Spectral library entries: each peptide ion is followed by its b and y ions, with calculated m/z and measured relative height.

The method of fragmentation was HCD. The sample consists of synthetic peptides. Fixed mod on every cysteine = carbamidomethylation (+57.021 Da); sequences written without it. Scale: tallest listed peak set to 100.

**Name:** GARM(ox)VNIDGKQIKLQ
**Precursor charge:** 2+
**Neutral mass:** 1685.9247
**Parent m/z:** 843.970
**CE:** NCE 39
129.07 [35.9] "b2", 147.08 [100.0] "y1", 260.16 [58.4] "y2", 285.17 [43.7] "b3", 388.26 [95.9] "y3", 501.34 [18.2] "y4", 531.27 [11.1] "b5", 593.80 [54.2] "b11++", 645.31 [25.7] "b6", 758.40 [31.7] "b7"
873.42 [74.7] "b8", 930.45 [27.5] "b9", 1058.54 [27.4] "b10", 1186.60 [11.8] "b11"

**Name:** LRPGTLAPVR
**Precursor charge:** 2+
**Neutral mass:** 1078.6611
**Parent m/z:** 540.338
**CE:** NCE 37
175.12 [50.5] "y1", 270.19 [28.7] "b2", 274.19 [1.6] "y2", 319.70 [2.0] "b6++", 355.22 [8.1] "b7++", 371.24 [12.5] "y3", 405.75 [13.8] "y8++", 525.31 [1.5] "b5", 555.36 [6.3] "y5", 638.40 [6.7] "b6"
656.41 [6.5] "y6", 709.44 [29.3] "b7", 713.43 [11.8] "y7", 810.48 [100.0] "y8", 905.56 [8.2] "b9"

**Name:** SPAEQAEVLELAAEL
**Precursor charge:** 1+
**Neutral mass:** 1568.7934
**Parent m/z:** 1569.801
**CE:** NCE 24
385.17 [0.8] "b4", 513.23 [4.6] "b5", 584.27 [8.4] "b6", 713.31 [18.6] "b7", 758.43 [1.2] "y7", 812.38 [50.9] "b8", 857.50 [1.8] "y8", 925.46 [40.8] "b9", 986.54 [1.8] "y9", 1054.51 [70.9] "b10"
1167.59 [90.6] "b11", 1185.64 [1.4] "y11", 1238.63 [100.0] "b12", 1309.66 [73.3] "b13", 1438.71 [79.6] "b14"

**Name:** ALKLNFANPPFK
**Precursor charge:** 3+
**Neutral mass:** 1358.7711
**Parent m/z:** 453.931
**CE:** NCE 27
147.11 [4.1] "y1", 185.13 [8.3] "b2", 244.65 [16.8] "y4++", 294.18 [4.9] "y2", 301.67 [2.2] "y5++", 313.22 [1.1] "b3", 344.21 [4.2] "b6++", 379.73 [1.5] "b7++", 391.23 [26.7] "y3", 426.31 [4.2] "b4"
485.28 [1.2] "b9++", 488.29 [100.0] "y4", 540.35 [26.9] "b5", 588.33 [24.0] "y10++", 602.33 [50.0] "y5", 644.87 [8.1] "y11++", 673.37 [17.6] "y6", 687.42 [45.1] "b6", 758.46 [10.2] "b7", 820.44 [3.8] "y7"
872.50 [3.5] "b8", 934.48 [5.2] "y8", 1047.56 [5.0] "y9"

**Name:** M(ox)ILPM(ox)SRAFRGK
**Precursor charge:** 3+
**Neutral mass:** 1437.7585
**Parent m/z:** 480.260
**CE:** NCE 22
147.11 [0.5] "y1", 261.13 [18.6] "b2", 374.21 [16.8] "b3", 411.24 [0.5] "y7++", 484.76 [1.0] "y8++", 533.28 [92.5] "y9++", 578.34 [0.5] "y5", 589.83 [100.0] "y10++", 618.32 [0.5] "b10++", 646.37 [12.5] "y11++"

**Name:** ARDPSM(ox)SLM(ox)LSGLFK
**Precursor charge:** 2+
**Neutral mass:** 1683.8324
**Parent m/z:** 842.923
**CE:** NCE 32
147.11 [26.5] "y1", 294.18 [37.4] "y2", 343.17 [21.5] "b3", 407.27 [6.7] "y3", 464.29 [8.3] "y4", 511.23 [7.3] "b9++", 527.26 [2.6] "b5", 551.32 [8.8] "y5", 611.28 [3.2] "b11++", 639.79 [3.8] "b12++"
664.40 [3.4] "y6", 761.32 [2.9] "b7", 811.44 [100.0] "y7", 874.41 [7.2] "b8", 1021.44 [5.3] "b9", 1158.59 [3.1] "y10", 1221.56 [4.2] "b11", 1391.67 [3.9] "b13", 1538.73 [2.2] "b14"

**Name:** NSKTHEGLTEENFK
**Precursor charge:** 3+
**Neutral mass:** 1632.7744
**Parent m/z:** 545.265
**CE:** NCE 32
147.11 [31.0] "y1", 202.08 [15.8] "b2", 284.65 [14.6] "b5++", 294.18 [22.0] "y2", 330.18 [1.6] "b3", 349.17 [20.1] "b6++", 377.68 [33.6] "b7++", 384.18 [12.0] "y6++", 408.22 [25.1] "y3", 431.22 [4.0] "b4"
434.22 [8.8] "b8++", 440.72 [1.9] "y7++", 484.74 [5.8] "b9++", 537.27 [39.5] "y4", 549.26 [7.5] "b10++", 568.28 [20.1] "b5", 602.29 [24.5] "y10++", 613.79 [14.0] "b11++", 652.81 [33.3] "y11++", 666.31 [51.9] "y5"
670.81 [12.1] "b12++", 697.33 [6.0] "b6", 716.86 [60.8] "y12++", 744.34 [2.4] "b13++", 754.35 [7.3] "b7", 760.37 [80.9] "y13++", 767.36 [100.0] "y6", 867.43 [8.1] "b8", 880.44 [18.2] "y7", 937.46 [55.0] "y8"
1066.51 [17.3] "y9", 1203.56 [8.3] "y10", 1226.56 [3.1] "b11", 1304.61 [2.6] "y11", 1340.61 [2.0] "b12"

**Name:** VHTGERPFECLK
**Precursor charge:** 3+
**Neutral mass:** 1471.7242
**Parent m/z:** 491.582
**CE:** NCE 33
147.11 [17.4] "y1", 237.13 [45.0] "b2", 260.20 [6.2] "y2", 338.18 [2.6] "b3", 340.68 [0.8] "b6++", 397.20 [2.3] "y6++", 420.23 [6.1] "y3", 462.74 [0.5] "b8++", 475.25 [2.3] "y7++", 527.26 [3.1] "b9++"
539.77 [0.6] "y8++", 568.28 [21.9] "y9++", 607.27 [2.6] "b10++", 618.81 [100.0] "y10++", 663.82 [0.8] "b11++", 687.34 [9.4] "y11++", 696.34 [1.4] "y5", 793.39 [9.3] "y6", 1053.51 [0.5] "b9", 1135.56 [2.1] "y9"
1236.60 [1.2] "y10"

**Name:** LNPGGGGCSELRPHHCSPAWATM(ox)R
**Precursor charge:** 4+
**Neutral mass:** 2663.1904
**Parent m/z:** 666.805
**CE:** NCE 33
175.12 [6.8] "y1", 212.10 [11.1] "y3++", 228.13 [55.5] "b2", 423.20 [7.4] "y3", 424.71 [18.5] "y7++", 468.22 [2.3] "y8++", 494.24 [21.3] "y4", 548.24 [2.2] "y9++", 579.28 [4.4] "y14+++", 616.77 [17.9] "y10++"
622.29 [2.3] "y15+++", 680.32 [20.8] "y5", 723.66 [4.8] "y18+++", 733.82 [6.0] "y12++", 742.66 [6.7] "y19+++", 751.36 [9.6] "y6", 761.67 [19.3] "y20+++", 780.68 [58.8] "y21+++", 781.69 [23.0] "b22+++", 813.03 [100.0] "y22+++"
848.41 [30.3] "y7", 868.42 [5.6] "y14++", 935.44 [12.9] "y8", 976.45 [7.4] "y16++", 1095.47 [9.4] "y9", 1142.00 [5.5] "y20++", 1170.51 [6.6] "y21++", 1172.03 [2.5] "b22++"

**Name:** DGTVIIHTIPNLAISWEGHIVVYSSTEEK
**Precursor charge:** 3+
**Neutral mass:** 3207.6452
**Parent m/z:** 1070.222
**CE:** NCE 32
147.11 [34.9] "y1", 274.10 [39.3] "b3", 276.16 [39.1] "y2", 373.17 [66.4] "b4", 405.20 [10.8] "y3", 486.26 [66.3] "b5", 506.25 [13.0] "y4", 581.32 [23.7] "b11++", 593.28 [23.8] "y5", 599.34 [27.5] "b6"
637.86 [29.4] "b12++", 646.33 [10.8] "y11++", 680.31 [42.1] "y6", 736.40 [37.3] "b7", 739.36 [13.4] "y13++", 837.45 [38.9] "b8", 843.37 [70.5] "y7", 942.44 [57.4] "y8", 950.53 [61.6] "b9", 967.98 [13.3] "y17++"
1028.04 [26.8] "b19++", 1041.51 [100.0] "y9", 1130.07 [85.4] "y20++", 1134.11 [19.7] "b21++", 1154.59 [45.7] "y10", 1161.63 [24.4] "b11", 1183.65 [22.2] "b22++", 1186.61 [22.9] "y21++", 1237.13 [22.3] "y22++", 1274.71 [17.2] "b12"
1291.65 [16.1] "y11", 1305.66 [38.9] "y23++", 1345.75 [25.9] "b13", 1348.67 [46.7] "y12", 1362.21 [10.8] "y24++", 1477.72 [23.2] "y13", 1663.80 [16.0] "y14", 1750.83 [36.9] "y15"

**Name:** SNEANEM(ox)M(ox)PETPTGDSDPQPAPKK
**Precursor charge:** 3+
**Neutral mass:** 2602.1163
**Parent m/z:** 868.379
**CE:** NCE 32
147.11 [4.1] "y1", 202.08 [42.9] "b2", 331.12 [35.6] "b3", 372.26 [33.7] "y3", 383.23 [25.7] "y7++", 402.16 [8.5] "b4", 540.35 [52.3] "y5", 570.29 [4.4] "y11++", 645.25 [5.7] "b6", 669.34 [34.5] "y13++"
719.86 [15.6] "y14++", 765.46 [100.0] "y7", 832.91 [37.6] "y16++", 906.43 [14.2] "y17++", 939.32 [6.7] "b8", 967.52 [14.2] "y9", 979.95 [8.0] "y18++", 1101.49 [5.6] "y20++", 1137.01 [7.2] "y21++", 1139.57 [15.6] "y11"
1240.62 [7.2] "y12", 1337.67 [47.0] "y13", 1438.72 [9.3] "y14", 1664.81 [11.6] "y16"

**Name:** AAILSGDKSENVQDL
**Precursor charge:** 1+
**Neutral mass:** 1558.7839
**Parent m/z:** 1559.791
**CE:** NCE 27
256.17 [11.1] "b3", 369.25 [7.1] "b4", 628.33 [15.6] "b7", 756.43 [18.5] "b8", 843.46 [24.9] "b9", 932.47 [34.2] "y8", 972.50 [43.3] "b10", 1047.50 [7.3] "y9", 1086.54 [44.4] "b11", 1104.52 [26.0] "y10"
1185.61 [96.7] "b12", 1191.55 [31.2] "y11", 1304.63 [21.0] "y12", 1313.67 [42.7] "b13", 1417.72 [14.9] "y13", 1428.70 [100.0] "b14"

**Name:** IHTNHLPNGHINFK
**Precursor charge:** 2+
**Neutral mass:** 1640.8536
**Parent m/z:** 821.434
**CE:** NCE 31
147.11 [6.8] "y1", 251.15 [68.5] "b2", 294.18 [14.1] "y2", 352.20 [17.2] "b3", 408.22 [42.5] "y3", 466.24 [16.2] "b4", 492.75 [1.6] "b9++", 521.31 [16.8] "y4", 561.28 [25.4] "b10++", 588.82 [3.1] "y10++"
603.30 [37.3] "b5", 617.83 [7.8] "b11++", 645.84 [2.2] "y11++", 658.37 [7.0] "y5", 674.85 [27.1] "b12++", 696.36 [10.9] "y12++", 715.39 [10.2] "y6", 716.38 [46.6] "b6", 748.38 [12.5] "b13++", 764.89 [19.7] "y13++"
813.44 [5.9] "b7", 829.43 [5.4] "y7", 926.48 [100.0] "y8", 927.48 [15.2] "b8", 984.50 [8.0] "b9", 1039.57 [23.5] "y9", 1121.56 [13.6] "b10", 1176.63 [13.2] "y10", 1234.64 [7.0] "b11", 1290.67 [11.3] "y11"
1348.69 [1.8] "b12", 1391.72 [18.4] "y12"